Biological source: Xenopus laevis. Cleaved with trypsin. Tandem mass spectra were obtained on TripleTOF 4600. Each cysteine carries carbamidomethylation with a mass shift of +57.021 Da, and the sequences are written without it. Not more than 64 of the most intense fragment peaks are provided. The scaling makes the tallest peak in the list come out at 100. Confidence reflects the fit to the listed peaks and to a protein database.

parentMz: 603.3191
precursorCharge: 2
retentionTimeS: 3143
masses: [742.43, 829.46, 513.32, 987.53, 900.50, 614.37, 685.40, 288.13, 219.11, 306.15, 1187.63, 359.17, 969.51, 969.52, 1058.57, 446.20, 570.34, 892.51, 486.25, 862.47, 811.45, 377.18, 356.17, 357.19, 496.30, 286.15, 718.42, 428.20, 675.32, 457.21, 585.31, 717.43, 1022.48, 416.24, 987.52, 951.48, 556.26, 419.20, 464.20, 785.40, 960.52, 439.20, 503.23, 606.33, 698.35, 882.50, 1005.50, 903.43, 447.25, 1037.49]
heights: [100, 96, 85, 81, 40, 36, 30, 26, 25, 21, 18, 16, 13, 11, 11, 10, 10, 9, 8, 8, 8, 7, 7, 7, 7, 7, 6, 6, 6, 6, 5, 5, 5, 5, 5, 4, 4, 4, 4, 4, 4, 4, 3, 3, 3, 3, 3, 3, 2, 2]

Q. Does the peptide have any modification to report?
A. Modifications to report: none.

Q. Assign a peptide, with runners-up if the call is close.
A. FASASGATPIAGR (near certain)

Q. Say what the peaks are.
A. b2 219.11; y3-NH3 286.15; b3-H2O 288.13; b3 306.15; b4-H2O 359.17; b4 377.18; b5-H2O 446.20; y5-NH3 496.30; b6-H2O 503.23; y5 513.32; y6 614.37; y7 685.40; y8 742.43; y9-H2O 811.45; y9 829.46; y10 900.50; y11-H2O 969.51; y11 987.52; y12 1058.57

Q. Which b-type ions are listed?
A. b2, b3 and b4.

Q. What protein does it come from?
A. Small ribosomal subunit protein uS2 (rpsa, Q3ZM03), residues 90 to 102; number of other genes with the same peptide: 3.

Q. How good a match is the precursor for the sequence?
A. From the calculated m/z, 603.3173, an error of +3.0 ppm follows.

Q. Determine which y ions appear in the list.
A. y5, y6, y7, y8, y9, y10, y11 and y12.